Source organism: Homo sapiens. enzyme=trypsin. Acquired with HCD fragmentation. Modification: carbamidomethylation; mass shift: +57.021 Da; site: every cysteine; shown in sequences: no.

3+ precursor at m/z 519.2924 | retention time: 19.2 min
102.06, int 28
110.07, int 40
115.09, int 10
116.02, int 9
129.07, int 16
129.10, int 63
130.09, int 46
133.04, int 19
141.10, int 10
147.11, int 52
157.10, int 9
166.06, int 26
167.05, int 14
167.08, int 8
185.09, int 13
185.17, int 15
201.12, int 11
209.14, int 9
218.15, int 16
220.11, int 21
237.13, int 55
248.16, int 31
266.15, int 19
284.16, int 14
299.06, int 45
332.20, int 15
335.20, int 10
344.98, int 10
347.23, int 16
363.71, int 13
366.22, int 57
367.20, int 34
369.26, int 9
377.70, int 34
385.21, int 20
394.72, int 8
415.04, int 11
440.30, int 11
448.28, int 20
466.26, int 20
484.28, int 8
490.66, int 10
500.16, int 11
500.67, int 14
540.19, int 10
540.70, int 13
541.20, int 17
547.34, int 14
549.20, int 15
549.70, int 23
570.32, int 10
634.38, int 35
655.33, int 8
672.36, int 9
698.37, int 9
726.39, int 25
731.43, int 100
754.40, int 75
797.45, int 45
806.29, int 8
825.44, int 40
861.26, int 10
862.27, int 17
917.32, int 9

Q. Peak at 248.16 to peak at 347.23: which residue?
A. The gap amounts to 99.07; the matching residue is valine (V) at residue mass 99.07.

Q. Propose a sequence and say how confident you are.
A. VLRAPCGAPSVTVTK
Est. probability: 99%

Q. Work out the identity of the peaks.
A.
ion	m/z
y7	731.43
b7	754.40
y1-H2O	129.10
y7++	366.22
y1	147.11
y1-NH3	130.09
a8	797.45
b8	825.44
y6	634.38
b7++	377.70
y2	248.16
internal-PSVT	385.21
y4	448.28
immonium C(cam)	133.04
internal-PSV-H2O	266.15
y3	347.23
a2	185.17
y5	547.34
internal-PSV	284.16
b4	440.30
y13++	672.36
b3	369.26
internal-PSVTV	484.28

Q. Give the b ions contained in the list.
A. b3, b4, b7 and b8.

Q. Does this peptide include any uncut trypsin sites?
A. The enzyme failed to cut after R3, giving a count of 1.